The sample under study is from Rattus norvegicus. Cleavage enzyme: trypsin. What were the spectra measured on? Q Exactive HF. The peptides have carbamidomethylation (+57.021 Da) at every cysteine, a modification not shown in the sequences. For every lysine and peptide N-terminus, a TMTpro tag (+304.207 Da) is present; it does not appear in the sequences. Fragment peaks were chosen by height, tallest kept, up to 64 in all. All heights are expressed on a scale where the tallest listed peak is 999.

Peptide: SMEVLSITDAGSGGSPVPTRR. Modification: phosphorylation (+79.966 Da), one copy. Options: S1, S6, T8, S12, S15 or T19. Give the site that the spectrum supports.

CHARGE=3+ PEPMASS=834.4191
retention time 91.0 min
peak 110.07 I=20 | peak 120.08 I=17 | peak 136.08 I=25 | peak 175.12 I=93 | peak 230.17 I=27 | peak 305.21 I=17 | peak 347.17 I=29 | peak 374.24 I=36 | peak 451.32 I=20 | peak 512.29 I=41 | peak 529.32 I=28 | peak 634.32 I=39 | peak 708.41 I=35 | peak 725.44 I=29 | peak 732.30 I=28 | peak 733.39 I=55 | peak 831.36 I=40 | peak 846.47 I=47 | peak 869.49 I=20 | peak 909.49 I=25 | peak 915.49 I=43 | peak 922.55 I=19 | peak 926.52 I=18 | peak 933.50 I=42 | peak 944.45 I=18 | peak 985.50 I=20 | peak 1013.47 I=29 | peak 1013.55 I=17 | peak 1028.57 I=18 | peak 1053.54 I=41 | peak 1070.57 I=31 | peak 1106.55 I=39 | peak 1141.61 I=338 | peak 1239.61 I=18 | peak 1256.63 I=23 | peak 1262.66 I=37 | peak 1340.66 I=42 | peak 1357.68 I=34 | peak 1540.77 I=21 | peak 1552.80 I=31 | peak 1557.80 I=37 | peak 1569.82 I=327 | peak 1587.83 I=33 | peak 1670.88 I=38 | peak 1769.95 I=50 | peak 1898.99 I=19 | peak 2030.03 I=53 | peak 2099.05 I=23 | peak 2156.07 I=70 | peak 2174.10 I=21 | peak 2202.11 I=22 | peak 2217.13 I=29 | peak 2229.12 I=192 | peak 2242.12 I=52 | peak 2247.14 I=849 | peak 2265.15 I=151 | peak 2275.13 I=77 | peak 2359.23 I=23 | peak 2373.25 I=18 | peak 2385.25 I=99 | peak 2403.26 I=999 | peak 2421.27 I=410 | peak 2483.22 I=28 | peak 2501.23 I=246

With the modification on S1 there is a fit to b4+ at 831.36, y18+ at 1769.95 and y20+ at 2030.03; with it on S6 there is not. b4+ at 831.36, y18+ at 1769.95 and y20+ at 2030.03: consistent with S1, not with T8. Putting the modification on S1 matches y12+ at 1141.61, y18+ at 1769.95 and y20+ at 2030.03; putting it on S12 does not. The modified site is S1, giving S[Phospho]MEVLSITDAGSGGSPVPTRR.

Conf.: 99%
Explained peaks:
- 175.12: y1+
- 305.21: whole tag
- 512.29: y4-NH3+
- 529.32: y4+
- 634.32: b3-H3PO4+
- 708.41: y6-NH3+
- 725.44: y6+
- 732.30: b3+
- 733.39: b4-H3PO4+
- 831.36: b4+
- 846.47: b5-H3PO4+
- 869.49: y8+
- 909.49: y9-NH3+
- 926.52: y9+
- 933.50: b6-H3PO4+
- 944.45: b5+
- 1013.47: b6-H2O+
- 1013.55: y10+
- 1053.54: y11-NH3+
- 1070.57: y11+
- 1141.61: y12+
- 1239.61: y13-NH3+
- 1256.63: y13+
- 1262.66: b9-H3PO4+
- 1340.66: y14-NH3+
- 1357.68: y14+
- 1540.77: y16-NH3+
- 1557.80: y16+
- 1670.88: y17+
- 1769.95: y18+
- 1898.99: y19+
- 2030.03: y20+
- 2501.23: parent+